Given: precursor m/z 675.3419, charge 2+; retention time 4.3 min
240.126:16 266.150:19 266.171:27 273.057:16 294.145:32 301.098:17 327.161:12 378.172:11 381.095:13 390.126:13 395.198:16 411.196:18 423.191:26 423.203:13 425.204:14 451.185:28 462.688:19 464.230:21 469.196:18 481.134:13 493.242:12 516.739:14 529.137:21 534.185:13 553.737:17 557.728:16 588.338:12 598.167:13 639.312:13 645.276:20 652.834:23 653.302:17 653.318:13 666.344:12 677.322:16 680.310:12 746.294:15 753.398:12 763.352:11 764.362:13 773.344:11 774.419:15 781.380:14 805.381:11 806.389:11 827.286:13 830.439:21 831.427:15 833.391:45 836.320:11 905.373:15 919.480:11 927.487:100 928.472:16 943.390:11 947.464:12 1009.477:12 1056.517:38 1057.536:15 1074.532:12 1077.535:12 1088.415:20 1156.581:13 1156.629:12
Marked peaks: y5 588.338; y8 +GNA 830.439; y9 +P 927.487; y10 +E 1056.517; b3 +(+57.02)-HVE 423.203; b8 833.391; b10 +IQ 1074.532; b9-H2O 928.472; a3 395.198; prec-H2O++ 666.344; int. PGNAA 411.196
Interpretation: (+57.02)-HVEPGNAAIQEK
ID confidence: 70%
Neutral mass: 1348.669 Da

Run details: Material from Mus musculus was analysed. Conditions of this sample: method: nanoLC-MS/MS, timsTOF Pro. Proteolysis: trypsin.